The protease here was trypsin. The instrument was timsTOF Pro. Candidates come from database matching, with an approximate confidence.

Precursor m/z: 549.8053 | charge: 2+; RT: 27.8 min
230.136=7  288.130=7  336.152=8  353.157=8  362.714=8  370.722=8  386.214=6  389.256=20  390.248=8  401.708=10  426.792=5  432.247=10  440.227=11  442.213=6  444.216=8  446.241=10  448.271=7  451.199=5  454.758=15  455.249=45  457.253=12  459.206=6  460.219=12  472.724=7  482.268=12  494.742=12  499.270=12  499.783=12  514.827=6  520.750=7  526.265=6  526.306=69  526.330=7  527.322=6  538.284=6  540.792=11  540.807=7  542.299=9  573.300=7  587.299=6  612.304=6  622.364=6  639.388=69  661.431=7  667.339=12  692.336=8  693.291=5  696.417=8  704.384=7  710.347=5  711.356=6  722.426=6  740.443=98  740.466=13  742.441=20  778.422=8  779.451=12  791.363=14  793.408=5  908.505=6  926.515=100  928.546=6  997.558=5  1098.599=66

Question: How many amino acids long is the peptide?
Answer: 9 residues in total.

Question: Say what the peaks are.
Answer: [(389.256, "y3+ +TLR"), (526.306, "y4+ +H"), (639.388, "y5+ +I"), (740.443, "y6+ +T"), (370.722, "y6++"), (926.515, "y7+ +W"), (997.558, "y8+ +A"), (499.270, "y8++"), (460.219, "b4+"), (573.300, "b5+ +I"), (710.347, "b6+ +H"), (622.364, "y5-NH3+"), (722.426, "y6-H2O+"), (908.505, "y7-H2O+"), (454.758, "y7-H2O++"), (455.249, "y7-NH3++"), (442.213, "b4-H2O+"), (692.336, "b6-H2O+"), (793.408, "b7-H2O+"), (540.807, "parent-H2O++"), (1098.599, "parent+")]

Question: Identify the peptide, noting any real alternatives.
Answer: TAWTIHTLR (99%)

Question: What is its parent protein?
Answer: DUF2170 domain-containing protein (CCNA_02448, A0A0H3C934), residues 78 to 86.